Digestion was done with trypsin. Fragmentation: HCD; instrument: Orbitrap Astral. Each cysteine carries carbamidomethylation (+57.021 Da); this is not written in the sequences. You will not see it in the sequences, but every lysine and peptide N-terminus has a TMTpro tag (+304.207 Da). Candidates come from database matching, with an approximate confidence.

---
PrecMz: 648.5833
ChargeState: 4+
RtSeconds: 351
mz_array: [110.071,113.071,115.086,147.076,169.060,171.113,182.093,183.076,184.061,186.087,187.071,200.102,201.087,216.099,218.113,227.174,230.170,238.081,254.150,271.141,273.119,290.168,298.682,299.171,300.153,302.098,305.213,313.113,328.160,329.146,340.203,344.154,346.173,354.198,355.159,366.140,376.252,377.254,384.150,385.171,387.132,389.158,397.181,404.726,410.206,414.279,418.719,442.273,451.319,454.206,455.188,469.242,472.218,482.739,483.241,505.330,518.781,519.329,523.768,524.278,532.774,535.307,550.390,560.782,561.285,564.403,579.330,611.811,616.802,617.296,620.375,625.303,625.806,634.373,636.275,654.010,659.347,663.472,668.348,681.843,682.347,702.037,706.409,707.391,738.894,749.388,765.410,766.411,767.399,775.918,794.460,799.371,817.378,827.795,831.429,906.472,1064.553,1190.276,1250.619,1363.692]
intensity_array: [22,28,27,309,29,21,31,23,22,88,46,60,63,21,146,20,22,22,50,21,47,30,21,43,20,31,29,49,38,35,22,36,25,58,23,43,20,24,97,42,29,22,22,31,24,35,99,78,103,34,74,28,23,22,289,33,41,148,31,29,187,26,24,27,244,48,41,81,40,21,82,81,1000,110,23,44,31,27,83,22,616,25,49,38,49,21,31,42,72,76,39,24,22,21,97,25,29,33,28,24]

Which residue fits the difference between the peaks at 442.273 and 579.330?
A gap of 137.057 fits histidine (H), residue mass 137.059.

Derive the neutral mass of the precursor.
(m/z − 1.00728) × 4 = 2590.304 Da.

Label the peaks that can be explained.
- 147.076: y1
- 218.113: y2
- 346.173: y3
- 817.378: y9
- 442.273: b1
- 579.330: b2
- 290.168: b2^2
- 707.391: b3
- 354.198: b3^2
- 418.719: b4^2
- 483.241: b5^2
- 1064.553: b6
- 532.774: b6^2
- 561.285: b7^2
- 1250.619: b8
- 625.806: b8^2
- 1363.692: b9
- 682.347: b9^2
- 738.894: b10^2
- 767.399: b11^2
- 831.429: b12^2
- 654.010: b15^3
- 702.037: b17^3
- 749.388: b19^3
- 200.102: y2-H2O
- 201.087: y2-NH3
- 328.160: y3-H2O
- 329.146: y3-NH3
- 799.371: y9-H2O
- 410.206: b4-NH3^2
- 523.768: b6-H2O^2
- 616.802: b8-H2O^2
- 617.296: b8-NH3^2
- 414.279: a1
- 169.060: internal-GE-H2O
- 171.113: internal-LG
- 186.087: internal-GQ
- 187.071: internal-GE
- 216.099: internal-SGA
- 227.174: internal-LL
- 271.141: internal-AAQ
- 273.119: internal-QGS
- 299.171: internal-LGQ
- 300.153: internal-GEL
- 110.071: imm. H
- 305.213: intact tag

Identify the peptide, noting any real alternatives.
HHQEEVGELLGQIQGSGAAQAQ
Match probability: 99%
Other candidates: nothing close

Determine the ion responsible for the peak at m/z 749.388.
Ion: b19^3. m/z: 749.388. Corresponds to the first 19 residues (HHQEEVGELLGQIQGSGAA), charge 3+.

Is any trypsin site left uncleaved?
Count: 0.